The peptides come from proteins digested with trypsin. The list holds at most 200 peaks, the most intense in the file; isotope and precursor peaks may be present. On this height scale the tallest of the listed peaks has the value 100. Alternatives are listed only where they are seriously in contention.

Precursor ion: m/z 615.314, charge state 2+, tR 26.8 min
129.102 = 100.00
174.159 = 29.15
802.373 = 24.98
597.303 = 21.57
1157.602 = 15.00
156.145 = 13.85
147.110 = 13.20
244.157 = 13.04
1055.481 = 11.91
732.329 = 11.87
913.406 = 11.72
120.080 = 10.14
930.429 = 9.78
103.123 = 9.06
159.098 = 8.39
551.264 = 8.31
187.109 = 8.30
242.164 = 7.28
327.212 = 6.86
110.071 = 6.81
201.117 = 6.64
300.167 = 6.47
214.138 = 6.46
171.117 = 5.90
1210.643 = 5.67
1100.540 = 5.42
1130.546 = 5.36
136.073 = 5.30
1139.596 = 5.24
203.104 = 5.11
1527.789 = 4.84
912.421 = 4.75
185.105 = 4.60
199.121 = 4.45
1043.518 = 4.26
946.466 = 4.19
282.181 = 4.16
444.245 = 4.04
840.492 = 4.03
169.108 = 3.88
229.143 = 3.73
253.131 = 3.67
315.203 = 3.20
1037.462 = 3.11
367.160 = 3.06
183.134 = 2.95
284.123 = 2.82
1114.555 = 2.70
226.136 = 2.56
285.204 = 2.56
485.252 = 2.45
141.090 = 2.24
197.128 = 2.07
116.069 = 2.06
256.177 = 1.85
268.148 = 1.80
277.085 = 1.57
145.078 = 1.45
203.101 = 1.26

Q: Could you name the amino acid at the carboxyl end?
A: Residue: lysine (K).

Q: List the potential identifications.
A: VSIQWGDEAPK, probability 99%

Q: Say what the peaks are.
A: 129.102 y1-H2O; 147.110 y1; 187.109 b2; 282.181 b3-H2O; 315.203 y3; 444.245 y4; 485.252 internal IQWG; 597.303 b5-NH3; 802.373 y7; 912.421 y8-H2O; 913.406 y8-NH3; 930.429 y8; 1043.518 y9; 1130.546 y10

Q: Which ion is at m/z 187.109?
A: The ion b2 gives the peak at m/z 187.109; it corresponds to the first 2 residues (VS), charge 1+.